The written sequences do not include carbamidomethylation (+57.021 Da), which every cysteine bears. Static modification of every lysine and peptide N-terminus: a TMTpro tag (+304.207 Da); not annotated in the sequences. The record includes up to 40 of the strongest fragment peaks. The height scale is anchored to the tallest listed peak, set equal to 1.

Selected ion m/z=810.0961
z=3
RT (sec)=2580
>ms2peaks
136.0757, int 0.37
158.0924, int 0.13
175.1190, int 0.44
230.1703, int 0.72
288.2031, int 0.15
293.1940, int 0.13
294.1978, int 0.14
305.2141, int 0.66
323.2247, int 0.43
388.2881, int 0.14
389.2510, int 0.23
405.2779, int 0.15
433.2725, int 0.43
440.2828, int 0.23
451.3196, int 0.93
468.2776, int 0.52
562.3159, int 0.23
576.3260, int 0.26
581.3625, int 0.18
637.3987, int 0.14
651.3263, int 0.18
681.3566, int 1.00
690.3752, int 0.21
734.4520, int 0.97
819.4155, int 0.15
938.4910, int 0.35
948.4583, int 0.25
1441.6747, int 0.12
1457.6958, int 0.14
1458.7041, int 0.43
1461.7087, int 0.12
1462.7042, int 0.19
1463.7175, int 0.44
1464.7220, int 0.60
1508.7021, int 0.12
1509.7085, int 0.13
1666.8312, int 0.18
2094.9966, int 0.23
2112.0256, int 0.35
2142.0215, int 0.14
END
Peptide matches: {"QEQEEYQREGIPWK": 0.99}
Formula: C96[13C]14H168N24[15N]4O33
Error: -0.6 ppm
Explained intensity: 35%
Cleavages seen: 8 of 13
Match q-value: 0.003
Source protein: Unconventional myosin-Id (Myo1d, Q63357)
Residues: 418-431
Precursor neutral mass: 2427.266 Da
Order taken from the database: Y6-I11
Fragment ions: 136.0757 imm. Y | 305.2141 tag ion | 405.2779 a1 | 433.2725 b1 | 451.3196 y1 | 562.3159 b2 | 637.3987 y2 | 690.3752 b3 | 734.4520 y3 | 819.4155 b4 | 948.4583 b5

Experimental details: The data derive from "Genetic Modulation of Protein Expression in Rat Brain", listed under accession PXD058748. The sample analysed here came from Rattus norvegicus. The digestion used trypsin. The peptide ions were fragmented by HCD; the mass spectrometer was Orbitrap Fusion.